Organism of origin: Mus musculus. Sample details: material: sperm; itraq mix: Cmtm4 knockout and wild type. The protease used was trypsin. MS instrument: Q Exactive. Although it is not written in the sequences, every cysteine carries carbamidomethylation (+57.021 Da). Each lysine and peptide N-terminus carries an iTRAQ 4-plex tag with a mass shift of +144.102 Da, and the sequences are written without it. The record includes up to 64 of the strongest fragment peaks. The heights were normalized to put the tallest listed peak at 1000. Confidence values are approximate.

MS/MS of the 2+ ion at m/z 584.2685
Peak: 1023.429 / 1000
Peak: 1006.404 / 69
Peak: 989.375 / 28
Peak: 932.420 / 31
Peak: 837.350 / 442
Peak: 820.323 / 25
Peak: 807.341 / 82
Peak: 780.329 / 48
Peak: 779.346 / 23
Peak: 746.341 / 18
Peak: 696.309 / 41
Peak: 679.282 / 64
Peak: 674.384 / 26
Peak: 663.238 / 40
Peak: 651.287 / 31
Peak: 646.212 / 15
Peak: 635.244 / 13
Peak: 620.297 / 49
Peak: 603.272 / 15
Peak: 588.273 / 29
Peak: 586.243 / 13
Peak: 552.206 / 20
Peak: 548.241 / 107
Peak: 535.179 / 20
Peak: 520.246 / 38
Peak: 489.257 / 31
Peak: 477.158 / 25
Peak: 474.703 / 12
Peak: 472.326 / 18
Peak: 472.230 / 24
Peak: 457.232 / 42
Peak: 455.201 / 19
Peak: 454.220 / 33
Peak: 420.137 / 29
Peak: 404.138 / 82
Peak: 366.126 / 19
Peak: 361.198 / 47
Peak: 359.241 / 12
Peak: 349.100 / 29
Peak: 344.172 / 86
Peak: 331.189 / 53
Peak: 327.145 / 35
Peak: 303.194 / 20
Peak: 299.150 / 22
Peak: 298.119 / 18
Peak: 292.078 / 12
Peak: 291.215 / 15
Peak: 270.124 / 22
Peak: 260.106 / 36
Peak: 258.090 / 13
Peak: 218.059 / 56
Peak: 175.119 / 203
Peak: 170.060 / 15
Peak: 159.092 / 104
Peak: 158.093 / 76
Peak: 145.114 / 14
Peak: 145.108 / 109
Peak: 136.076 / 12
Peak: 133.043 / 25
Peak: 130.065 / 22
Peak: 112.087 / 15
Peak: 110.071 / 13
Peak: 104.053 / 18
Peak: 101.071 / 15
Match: WGCMQWR
Confidence: 0.99
Mods: only the fixed ones
Cleavages seen: 6 of 6
Protein match: Tektin bundle-interacting protein 1 (Tektip1, A6H6Q4)
Protein positions: 134-140
Residues whose order the peaks leave open: none
Peak assignments:
175.119 → y1
361.198 → y2
489.257 → y3
620.297 → y4
780.329 → y5
837.350 → y6
331.189 → b1
548.241 → b3
679.282 → b4
807.341 → b5
158.093 → y1-NH3
344.172 → y2-NH3
472.230 → y3-NH3
603.272 → y4-NH3
820.323 → y6-NH3
303.194 → a1
520.246 → a3
651.287 → a4
779.346 → a5
218.059 → int GC
260.106 → int MQ
292.078 → int CM
349.100 → int GCM
420.137 → int CMQ
477.158 → int GCMQ
101.071 → Imm-Q
104.053 → Imm-M
112.087 → Imm-R-NH3
133.043 → Imm-C(cam)
159.092 → Imm-W
145.108 → intact tag